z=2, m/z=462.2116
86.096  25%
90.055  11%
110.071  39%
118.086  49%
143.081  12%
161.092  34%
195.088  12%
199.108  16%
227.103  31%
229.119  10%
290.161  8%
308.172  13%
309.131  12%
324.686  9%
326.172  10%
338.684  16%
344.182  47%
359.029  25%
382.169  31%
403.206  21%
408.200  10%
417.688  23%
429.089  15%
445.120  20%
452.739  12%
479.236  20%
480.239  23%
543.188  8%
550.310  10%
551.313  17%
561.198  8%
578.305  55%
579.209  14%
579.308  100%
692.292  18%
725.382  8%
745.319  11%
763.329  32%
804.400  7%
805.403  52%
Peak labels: imm. L/I 86.096, y1 90.055, y2-H2O 143.081, y2 161.092, b6-H2O 561.198, b6 579.209, b7 692.292, b8-H2O 745.319, b8 763.329
Assignment: STM(+15.99)DGAIAAA
Match probability: 85%
Next best: ESSMSGLAAA - 5%
Chemical formula: C36H62N10O16S | Share of listed intensity explained: 19% | Backbone bonds with an ion: 4 of 9 | Neutral mass: 922.409 Da | Residues the ladder does not order: S1-A6

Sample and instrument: The sample material stems from Homo sapiens. Protease: none. The mass spectrometer used was Orbitrap Fusion, with HCD as the fragmentation method.